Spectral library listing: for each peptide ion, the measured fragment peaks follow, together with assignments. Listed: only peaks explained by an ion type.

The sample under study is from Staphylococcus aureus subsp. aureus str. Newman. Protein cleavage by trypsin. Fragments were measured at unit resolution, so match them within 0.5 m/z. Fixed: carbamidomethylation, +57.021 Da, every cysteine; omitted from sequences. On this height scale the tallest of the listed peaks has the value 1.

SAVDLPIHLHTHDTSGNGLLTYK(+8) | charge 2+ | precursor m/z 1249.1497
532.43 = 0.08 = y4 | 805.65 = 0.08 = a8 | 833.49 = 0.26 = b8 | 834.57 = 0.07 = b8 M+1 | 901.73 = 0.18 = y16++ | 946.56 = 0.23 = b9 | 947.66 = 0.12 = b9 M+1 | 960.59 = 0.13 = y9 | 983.77 = 0.35 = b19++ | 997.82 = 0.39 = y18-H2O++
1006.61 = 0.43 = y18++ | 1061.69 = 0.39 = y10 | 1062.96 = 1.00 = y19++ | 1083.71 = 0.26 = b10 | 1120.86 = 0.11 = y20++ | 1172.41 = 0.26 = b22++ | 1176.79 = 0.25 = y11 | 1313.81 = 0.22 = y12 | 1314.73 = 0.14 = y12 M+1 | 1321.78 = 0.07 = b12
1322.73 = 0.07 = b12 M+1 | 1397.80 = 0.08 = y13-NH3 | 1414.80 = 0.26 = y13 | 1415.76 = 0.16 = y13 M+1 | 1436.95 = 0.42 = b13 | 1437.88 = 0.37 = b13 M+1 | 1533.95 = 0.15 = y14-H2O | 1551.91 = 0.47 = y14 | 1552.99 = 0.26 = y14 M+1 | 1647.01 = 0.07 = y15-H2O
1664.96 = 0.21 = y15 | 1802.04 = 0.16 = y16 | 1803.10 = 0.19 = y16 M+1
Match confidence: confident

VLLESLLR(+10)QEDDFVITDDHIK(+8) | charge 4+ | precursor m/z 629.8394
688.15 = 0.05 = y17+++ | 731.19 = 0.11 = y18+++ | 736.55 = 0.04 = y6 | 768.94 = 1.00 = y19+++ | 785.09 = 0.02 = b13++ | 806.61 = 0.09 = y20+++ | 849.51 = 0.04 = y7 | 850.63 = 0.01 = y7 M+1
Match confidence: confident